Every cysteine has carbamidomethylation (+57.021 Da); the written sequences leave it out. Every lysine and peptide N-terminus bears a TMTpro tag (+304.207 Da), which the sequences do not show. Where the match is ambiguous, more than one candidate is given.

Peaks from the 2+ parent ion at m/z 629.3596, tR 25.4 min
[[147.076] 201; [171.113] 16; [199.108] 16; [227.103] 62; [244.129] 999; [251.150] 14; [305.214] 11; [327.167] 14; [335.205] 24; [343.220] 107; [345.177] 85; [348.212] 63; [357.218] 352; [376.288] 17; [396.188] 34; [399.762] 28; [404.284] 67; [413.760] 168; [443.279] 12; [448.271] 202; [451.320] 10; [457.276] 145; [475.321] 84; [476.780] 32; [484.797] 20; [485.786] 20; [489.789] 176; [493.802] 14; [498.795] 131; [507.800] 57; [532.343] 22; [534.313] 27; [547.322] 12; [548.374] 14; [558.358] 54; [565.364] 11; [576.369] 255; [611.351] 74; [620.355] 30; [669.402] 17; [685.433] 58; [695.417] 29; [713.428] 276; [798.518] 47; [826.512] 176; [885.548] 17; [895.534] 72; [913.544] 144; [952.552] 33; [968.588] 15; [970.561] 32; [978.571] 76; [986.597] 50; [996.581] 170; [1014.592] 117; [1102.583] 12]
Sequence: VATHLSTPQ (99%)
PTMs: only the fixed ones
Error: -0.2 ppm
Bond coverage: 8 of 8
From protein: Tenascin-R (Tnr, Q8BYI9)
Protein positions: 411-419
Species: Mus musculus
Cleavage: one end was not made by the enzyme
What each peak is: y2 = 244.13, b4++ = 357.22, b4 = 713.43, b3 = 576.37, b6-H2O++ = 448.27, y1 = 147.08, b5 = 826.51, b7-H2O = 996.58, b5++ = 413.76, b6++ = 457.28, b6 = 913.54, b7-H2O++ = 498.80, b7 = 1014.59, y3 = 345.18, b2 = 475.32, b6-H2O = 895.53, b1 = 404.28, b4-H2O++ = 348.21, y2-NH3 = 227.10, a4 = 685.43, b7++ = 507.80, b3-H2O = 558.36, a7 = 986.60, a5 = 798.52, parent-H2O++ = 620.36, b4-H2O = 695.42, a1 = 376.29, a6 = 885.55, TP-CO internal = 171.11, TP internal = 199.11, y3-H2O = 327.17, a3 = 548.37, HL internal = 251.15, b8-H2O++ = 547.32, tag ion = 305.21

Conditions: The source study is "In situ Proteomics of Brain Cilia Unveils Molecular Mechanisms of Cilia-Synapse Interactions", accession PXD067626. The analysed material came from Mus musculus. Proteins were digested with trypsin. Ions fragmented via HCD.